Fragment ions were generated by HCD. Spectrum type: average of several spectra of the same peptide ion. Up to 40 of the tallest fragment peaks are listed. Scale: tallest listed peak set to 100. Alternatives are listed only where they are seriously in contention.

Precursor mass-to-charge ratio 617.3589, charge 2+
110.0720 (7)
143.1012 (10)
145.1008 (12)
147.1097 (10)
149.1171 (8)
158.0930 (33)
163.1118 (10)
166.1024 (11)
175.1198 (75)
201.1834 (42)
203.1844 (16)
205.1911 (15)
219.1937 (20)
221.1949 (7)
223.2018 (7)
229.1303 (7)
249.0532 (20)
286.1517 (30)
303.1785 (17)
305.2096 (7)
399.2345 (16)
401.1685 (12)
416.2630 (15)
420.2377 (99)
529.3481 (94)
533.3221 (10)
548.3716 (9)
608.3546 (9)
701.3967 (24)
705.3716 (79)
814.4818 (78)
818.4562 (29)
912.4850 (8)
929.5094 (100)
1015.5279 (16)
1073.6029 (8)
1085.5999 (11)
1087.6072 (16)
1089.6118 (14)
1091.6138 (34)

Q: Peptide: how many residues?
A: Residue count: 9.

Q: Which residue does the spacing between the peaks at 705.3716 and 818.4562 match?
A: Observed difference: 113.0846. Matching residue: leucine or isoleucine (L/I). Residue mass: 113.0841.

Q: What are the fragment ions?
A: 175.1198 y1 +R; 303.1785 y3 +GA; 416.2630 y4 +I; 529.3481 y5 +I; 701.3967 y7 +GD; 814.4818 y8 +L; 420.2377 b1 +[+304.2054]-D; 533.3221 b2 +L; 705.3716 b4 +GD; 818.4562 b5 +I; 158.0930 y1-NH3; 229.1303 y2-NH3; 286.1517 y3-NH3; 399.2345 y4-NH3; 608.3546 parent-H2O²⁺; 305.2096 whole tag

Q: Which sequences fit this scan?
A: [+304.2054]-DLGDIIGAR (prob. 99%)

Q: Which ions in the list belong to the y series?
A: y1, y3, y4, y5, y7 and y8.